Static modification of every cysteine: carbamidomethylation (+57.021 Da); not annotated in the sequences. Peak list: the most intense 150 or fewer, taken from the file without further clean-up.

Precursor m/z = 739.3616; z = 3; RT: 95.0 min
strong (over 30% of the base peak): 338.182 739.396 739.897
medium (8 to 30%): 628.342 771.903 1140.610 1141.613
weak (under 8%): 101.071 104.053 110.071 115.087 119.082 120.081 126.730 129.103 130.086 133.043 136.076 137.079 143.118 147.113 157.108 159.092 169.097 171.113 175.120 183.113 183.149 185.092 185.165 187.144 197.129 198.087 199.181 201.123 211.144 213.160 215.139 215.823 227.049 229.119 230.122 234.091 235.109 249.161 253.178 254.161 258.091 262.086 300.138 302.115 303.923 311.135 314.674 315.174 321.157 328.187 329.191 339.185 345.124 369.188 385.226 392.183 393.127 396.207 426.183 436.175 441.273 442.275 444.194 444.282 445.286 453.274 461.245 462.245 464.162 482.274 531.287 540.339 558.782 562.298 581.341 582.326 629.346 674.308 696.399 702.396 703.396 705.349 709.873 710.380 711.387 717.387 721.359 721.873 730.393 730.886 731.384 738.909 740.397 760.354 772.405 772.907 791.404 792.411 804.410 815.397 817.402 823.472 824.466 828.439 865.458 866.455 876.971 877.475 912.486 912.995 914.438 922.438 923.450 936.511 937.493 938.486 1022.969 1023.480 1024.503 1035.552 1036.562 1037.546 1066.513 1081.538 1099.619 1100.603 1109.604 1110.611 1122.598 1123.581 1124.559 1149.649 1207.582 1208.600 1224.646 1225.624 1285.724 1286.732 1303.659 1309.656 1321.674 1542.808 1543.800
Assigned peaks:
ion	m/z
y(1)	147.113
y(4)	444.282
y(5)	581.341
y(6)	710.380
y(7)	823.472
y(9)	1099.619
y(11)	1285.724
y(13)	1542.808
y(13)^2	771.903
y(14)^2	828.439
y(15)^2	876.971
y(16)^2	912.486
b(2)	262.086
b(3)	393.127
b(4)	464.162
b(6)	674.308
y(1)-H2O	129.103
y(1)-NH3	130.086
a(2)	234.091
internal MAP	300.138
internal PCS	345.124
internal PCSV	444.194
immonium M	104.053
immonium H	110.071
immonium C(cam)	133.043
immonium Y	136.076
immonium Y 13C	137.079
y(4) 13C	445.286
y(6) 13C	711.387
y(13)^2 13C	772.405
y(13)^2 13C2	772.907
y(15)^2 13C	877.475
y(16)^2 13C	912.995
y(11) 13C	1286.732
y(13) 13C	1543.800
Top candidate: TCMAPLPCSVYLIEHPSLK
Probability correct: 90%
Mods: only the fixed ones; Formula: C98H158N24O28S3; Calculated monoisotopic mass: 2215.0840 Da; Mass error: -9.5 ppm; Intensity explained: 16%; Taxon: Mus musculus; Residues the ladder does not order: T1-C2, P7-C8, S9-V10, Y11-L12, P16-L18

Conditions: Taxon: Mus musculus. Sample conditions: genotype: wild type; health: healthy. Protease: trypsin. The measurements used Q Exactive HF-X as the mass spectrometer and HCD for fragmentation.